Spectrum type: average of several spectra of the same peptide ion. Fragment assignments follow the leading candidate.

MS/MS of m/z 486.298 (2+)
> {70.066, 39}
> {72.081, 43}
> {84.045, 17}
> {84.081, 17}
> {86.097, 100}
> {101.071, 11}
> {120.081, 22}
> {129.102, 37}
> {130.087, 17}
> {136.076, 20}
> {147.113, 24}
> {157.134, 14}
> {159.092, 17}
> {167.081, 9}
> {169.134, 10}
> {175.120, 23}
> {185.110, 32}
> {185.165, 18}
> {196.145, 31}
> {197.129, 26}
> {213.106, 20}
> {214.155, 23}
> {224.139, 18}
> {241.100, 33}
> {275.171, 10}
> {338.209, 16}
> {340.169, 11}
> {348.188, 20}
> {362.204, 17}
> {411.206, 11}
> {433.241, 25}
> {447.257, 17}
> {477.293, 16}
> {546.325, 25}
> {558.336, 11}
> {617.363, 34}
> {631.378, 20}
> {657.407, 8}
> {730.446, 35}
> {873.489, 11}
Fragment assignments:
- immonium Q-NH3, 84.045
- immonium K-NH3, 84.081
- immonium L/I, 86.097
- a1, 101.071
- y1-H2O, 129.102
- y1-NH3, 130.087
- y1, 147.113
- a2, 214.155
- b2-H2O, 224.139
- y3, 275.171
- b3-NH3, 338.209
- y4, 362.204
- y5, 433.241
- prec-H2O^2, 477.293
- y6, 546.325
- y7, 617.363
- y8, 730.446
Putative peptide: QLLALASGAK 0.99
Calculated monoisotopic mass: 970.5811 Da; Intensity explained: 49%; Bond coverage: 7 of 9; Protein's organism: Escherichia coli

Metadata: Organism(s): Escherichia coli. Ion dissociation was performed by HCD.